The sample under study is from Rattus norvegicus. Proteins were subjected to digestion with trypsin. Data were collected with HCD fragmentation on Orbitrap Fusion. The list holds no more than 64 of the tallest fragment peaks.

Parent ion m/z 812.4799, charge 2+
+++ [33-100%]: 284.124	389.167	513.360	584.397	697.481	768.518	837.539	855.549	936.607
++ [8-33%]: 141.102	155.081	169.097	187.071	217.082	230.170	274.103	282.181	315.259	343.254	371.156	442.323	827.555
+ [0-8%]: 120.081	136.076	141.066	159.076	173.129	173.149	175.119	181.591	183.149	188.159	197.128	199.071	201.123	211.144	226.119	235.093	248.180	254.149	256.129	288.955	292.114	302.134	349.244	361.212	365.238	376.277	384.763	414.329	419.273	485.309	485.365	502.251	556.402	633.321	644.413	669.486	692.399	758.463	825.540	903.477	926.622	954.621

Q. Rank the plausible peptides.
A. [TMT6plex]-LVAALASVPALPGES [0.99]

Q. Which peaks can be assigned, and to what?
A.
ion	m/z
y2	235.093
y3	292.114
y4	389.167
y5	502.251
b1	343.254
b2	442.323
b3	513.360
b4	584.397
b5	697.481
b6	768.518
b7	855.549
b8	954.621
y2-H2O	217.082
y3-H2O	274.103
y4-H2O	371.156
b7-H2O	837.539
b8-H2O	936.607
a1	315.259
a2	414.329
a3	485.365
a4	556.402
a5	669.486
a7	827.555
a8	926.622
int(AS-H2O)	141.066
int(PA-CO)	141.102
int(PG)	155.081
int(AS)	159.076
int(PA)	169.097
int(LP-CO)	183.149
int(GE)	187.071
int(VP)	197.128
int(LP)	211.144
int(PAL)	282.181
int(PGE)	284.124
cleaved tag	230.170

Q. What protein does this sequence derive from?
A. Aminoacylase-1A (Acy1a, Q6AYS7), residues 394 to 408; the same sequence is also encoded elsewhere (other genes: 3).